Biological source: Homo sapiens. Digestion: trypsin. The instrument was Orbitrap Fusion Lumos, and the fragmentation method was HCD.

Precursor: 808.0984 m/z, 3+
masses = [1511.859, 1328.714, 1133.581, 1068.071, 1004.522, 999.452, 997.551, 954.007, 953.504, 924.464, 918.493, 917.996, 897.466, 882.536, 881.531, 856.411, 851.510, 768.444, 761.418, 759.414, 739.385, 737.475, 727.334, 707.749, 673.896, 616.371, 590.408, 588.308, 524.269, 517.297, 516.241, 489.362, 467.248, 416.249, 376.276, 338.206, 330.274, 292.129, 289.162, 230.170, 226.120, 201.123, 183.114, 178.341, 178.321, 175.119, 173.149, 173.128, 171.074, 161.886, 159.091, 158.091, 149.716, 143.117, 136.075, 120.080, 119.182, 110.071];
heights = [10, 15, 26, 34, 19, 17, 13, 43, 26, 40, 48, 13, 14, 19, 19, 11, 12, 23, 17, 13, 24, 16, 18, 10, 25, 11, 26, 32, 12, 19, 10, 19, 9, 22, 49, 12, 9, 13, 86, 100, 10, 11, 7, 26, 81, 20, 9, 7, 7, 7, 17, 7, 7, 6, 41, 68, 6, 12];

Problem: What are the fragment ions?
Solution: 175.119 y1 +R | 289.162 y2 +N | 588.308 y5 +AID | 416.249 b1 +[+229.1629]-W | 517.297 b2 +T | 761.418 b4 +PF | 673.896 b7 2+ +IK[+229.1629]D | 917.996 b11 2+ | 953.504 b12 2+ +A | 158.091 y1-NH3 | 120.080 immonium F | 159.091 immonium W | 230.170 cleaved tag | 954.007 b12 2+ M+1

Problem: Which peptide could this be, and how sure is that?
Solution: [+229.1629]-WTPFIK[+229.1629]DIMEDAIDNR
Estimated probability: 99%

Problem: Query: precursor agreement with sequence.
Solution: A theoretical m/z of 808.0995 puts the error at -1.4 ppm.

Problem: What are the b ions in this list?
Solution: b1, b2, b4, b7, b11 and b12.